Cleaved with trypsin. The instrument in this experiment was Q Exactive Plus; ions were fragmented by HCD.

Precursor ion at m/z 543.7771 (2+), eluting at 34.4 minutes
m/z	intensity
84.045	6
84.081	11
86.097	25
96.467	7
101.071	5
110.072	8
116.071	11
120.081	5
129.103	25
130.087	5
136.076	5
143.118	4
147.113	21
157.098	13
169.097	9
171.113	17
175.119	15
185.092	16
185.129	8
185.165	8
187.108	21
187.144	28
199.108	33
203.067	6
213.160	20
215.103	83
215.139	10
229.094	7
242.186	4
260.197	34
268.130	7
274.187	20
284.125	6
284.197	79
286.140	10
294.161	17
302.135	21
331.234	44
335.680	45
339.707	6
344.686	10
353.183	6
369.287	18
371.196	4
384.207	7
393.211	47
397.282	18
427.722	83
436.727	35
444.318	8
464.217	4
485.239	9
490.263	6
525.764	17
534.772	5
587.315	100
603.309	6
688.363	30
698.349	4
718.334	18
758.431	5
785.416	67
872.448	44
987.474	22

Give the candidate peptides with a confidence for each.
VDSPTPSEVR (confidence 99%)

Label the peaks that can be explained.
- imm(E-H2O), 84.05
- internal-SP-CO, 157.10
- internal-PT-CO, 171.11
- y1, 175.12
- internal-SP, 185.09
- a2, 187.11
- internal-PT, 199.11
- internal-DS, 203.07
- b2, 215.10
- internal-SPT-H2O, 268.13
- y2, 274.19
- b3-H2O, 284.13
- internal-SPT, 286.14
- y5^2, 294.16
- b3, 302.14
- y6-H2O^2, 335.68
- y6^2, 344.69
- y7-H2O^2, 384.21
- y7^2, 393.21
- y8-H2O^2, 427.72
- y8^2, 436.73
- y9-H2O^2, 485.24
- y4, 490.26
- prec-H2O^2, 534.77
- y5, 587.32
- y6, 688.36
- y7, 785.42
- y8, 872.45
- y9, 987.47

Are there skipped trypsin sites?
Missed cleavages: none.

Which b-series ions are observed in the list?
b2 and b3.